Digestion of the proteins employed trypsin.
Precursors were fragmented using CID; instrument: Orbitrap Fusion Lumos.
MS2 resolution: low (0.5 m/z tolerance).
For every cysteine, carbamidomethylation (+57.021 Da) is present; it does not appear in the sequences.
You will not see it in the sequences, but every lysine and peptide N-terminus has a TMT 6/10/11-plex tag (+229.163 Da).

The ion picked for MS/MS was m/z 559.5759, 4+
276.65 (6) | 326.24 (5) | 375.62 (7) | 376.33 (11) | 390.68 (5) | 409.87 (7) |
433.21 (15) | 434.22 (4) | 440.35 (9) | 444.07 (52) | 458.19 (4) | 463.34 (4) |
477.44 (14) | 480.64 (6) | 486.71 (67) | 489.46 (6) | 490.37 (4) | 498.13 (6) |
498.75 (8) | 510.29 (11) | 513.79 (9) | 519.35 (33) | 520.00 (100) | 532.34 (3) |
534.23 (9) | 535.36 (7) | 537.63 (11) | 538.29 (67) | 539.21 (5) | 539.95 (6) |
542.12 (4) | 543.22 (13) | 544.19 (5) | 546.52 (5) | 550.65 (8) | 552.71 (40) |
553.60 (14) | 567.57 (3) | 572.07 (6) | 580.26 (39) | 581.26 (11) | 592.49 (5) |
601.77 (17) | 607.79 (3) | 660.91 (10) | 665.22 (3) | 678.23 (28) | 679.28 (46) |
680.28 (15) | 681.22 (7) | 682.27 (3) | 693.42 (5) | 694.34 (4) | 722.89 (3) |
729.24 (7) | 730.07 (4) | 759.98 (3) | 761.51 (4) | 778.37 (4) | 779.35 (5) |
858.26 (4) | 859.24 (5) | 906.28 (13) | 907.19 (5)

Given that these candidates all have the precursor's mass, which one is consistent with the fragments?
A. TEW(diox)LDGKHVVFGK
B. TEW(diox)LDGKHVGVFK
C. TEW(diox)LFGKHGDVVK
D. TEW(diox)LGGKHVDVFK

TEW(diox)LDGKHVVFGK, labeled A. Count of matched b and y ions: 20 for A, 18 for B, 7 for C and 11 for D.

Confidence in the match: very likely, 85%
What each peak is:
  520.00 y10³⁺ or b9³⁺
  486.71 b8³⁺
  444.07 y8³⁺
  679.28 y4
  552.71 b10³⁺
  580.26 y3
  678.23 b3
  601.77 b11³⁺
  680.28 y4 iso1
  433.21 y2
  906.28 b5
  581.26 y3 iso1
  376.33 y1
  660.91 b7²⁺
  907.19 b5 iso1
  778.37 y5
  434.22 y2 iso1
  458.19 y6²⁺
  722.89 y9²⁺